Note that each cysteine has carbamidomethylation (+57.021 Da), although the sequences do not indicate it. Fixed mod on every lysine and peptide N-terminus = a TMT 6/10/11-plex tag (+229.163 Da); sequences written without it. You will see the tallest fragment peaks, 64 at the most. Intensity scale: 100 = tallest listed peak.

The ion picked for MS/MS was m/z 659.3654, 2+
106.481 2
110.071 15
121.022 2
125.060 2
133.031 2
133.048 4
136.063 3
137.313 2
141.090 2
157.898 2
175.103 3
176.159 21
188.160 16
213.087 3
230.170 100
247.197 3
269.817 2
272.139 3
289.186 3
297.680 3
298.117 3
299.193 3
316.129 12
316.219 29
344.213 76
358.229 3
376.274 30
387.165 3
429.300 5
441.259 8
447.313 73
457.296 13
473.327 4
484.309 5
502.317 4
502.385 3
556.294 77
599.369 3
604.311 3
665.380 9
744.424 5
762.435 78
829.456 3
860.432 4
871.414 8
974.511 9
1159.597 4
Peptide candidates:
* NPDPW[+31.9898]AK (90%)
Calculated monoisotopic mass: 1316.7130 Da | Mass error: +2.4 ppm | Cleavages seen: 6 of 6 | From protein: Serotransferrin (TF, P02787) | Location: 565-571 | Species: Homo sapiens | Measured neutral mass: 1316.716 Da | Residues the ladder does not order: none
Identified fragments: {"213.087": "internal PD", "230.170": "intact tag", "316.129": "internal PW[+31.9898]", "316.219": "a(1)", "344.213": "b(1)", "376.274": "y(1)", "387.165": "internal PW[+31.9898]A", "429.300": "y(2)-H2O", "441.259": "b(2)", "447.313": "y(2)", "556.294": "b(3)", "665.380": "y(3)", "744.424": "y(4)-H2O", "762.435": "y(4)", "860.432": "y(5)-NH3", "871.414": "b(5)", "974.511": "y(6)"}

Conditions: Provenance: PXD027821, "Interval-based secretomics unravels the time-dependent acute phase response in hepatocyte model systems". The biological material was derived from Homo sapiens. The study measures time-resolved protein secretion of the hepatocyte cell lines HepG2 and HepaRG after acute-phase stimulation with IL1b or IL6, using short serum-free collection windows over several days. It also tests ADAM and matrix metalloprotease inhibitors, such as TAPI-0, for their effect on cell surface shedding. Samples were multiplexed with TMT labels. Sample conditions: material: secretome (cell culture supernatant). Enzyme used for proteolysis: trypsin. The measurements were made on Q Exactive.